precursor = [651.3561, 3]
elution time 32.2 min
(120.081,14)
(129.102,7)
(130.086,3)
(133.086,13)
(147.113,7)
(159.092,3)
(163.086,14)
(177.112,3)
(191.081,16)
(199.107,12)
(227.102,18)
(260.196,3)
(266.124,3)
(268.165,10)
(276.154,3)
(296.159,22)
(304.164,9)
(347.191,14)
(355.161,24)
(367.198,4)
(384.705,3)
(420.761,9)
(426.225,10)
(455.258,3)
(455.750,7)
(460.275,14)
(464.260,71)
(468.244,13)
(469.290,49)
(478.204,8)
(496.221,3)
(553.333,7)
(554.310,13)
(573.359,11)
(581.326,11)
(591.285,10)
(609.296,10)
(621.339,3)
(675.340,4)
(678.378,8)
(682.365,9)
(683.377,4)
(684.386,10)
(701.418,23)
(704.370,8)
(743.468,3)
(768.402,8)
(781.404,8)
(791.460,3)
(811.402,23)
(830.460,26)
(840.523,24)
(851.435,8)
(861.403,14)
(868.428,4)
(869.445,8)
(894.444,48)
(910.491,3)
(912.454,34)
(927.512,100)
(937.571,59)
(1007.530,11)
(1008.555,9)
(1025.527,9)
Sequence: [Carbamyl]-FLLHQETLPEQLLAEK, 0.99
Mods: carbamylation on the N-terminus
Explained intensity: 63%
Backbone bonds with an ion: 15 of 15
Order not shown by the fragments: none
Peaks accounted for:
m/z 120.081: imm F
m/z 129.102: y1-H2O
m/z 130.086: y1-NH3
m/z 147.113: y1
m/z 163.086: a1
m/z 191.081: b1
m/z 199.107: internal PE-CO
m/z 227.102: internal PE
m/z 266.124: internal HQ
m/z 276.154: y2
m/z 304.164: b2
m/z 347.191: y3
m/z 355.161: internal PEQ
m/z 455.258: y8-H2O++
m/z 455.750: y8-NH3++
m/z 460.275: y4
m/z 464.260: y8++
m/z 468.244: internal LPEQ
m/z 554.310: b4
m/z 573.359: y5
m/z 581.326: internal PEQLL
m/z 682.365: b5
m/z 684.386: y6-NH3
m/z 701.418: y6
m/z 768.402: y13++
m/z 811.402: b6
m/z 830.460: y7
m/z 894.444: b7-H2O
m/z 910.491: y8-NH3
m/z 912.454: b7
m/z 927.512: y8
m/z 1007.530: b8-H2O

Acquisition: The origin of the sample is Homo sapiens. Proteins were cut into peptides with trypsin. Fragmentation by HCD.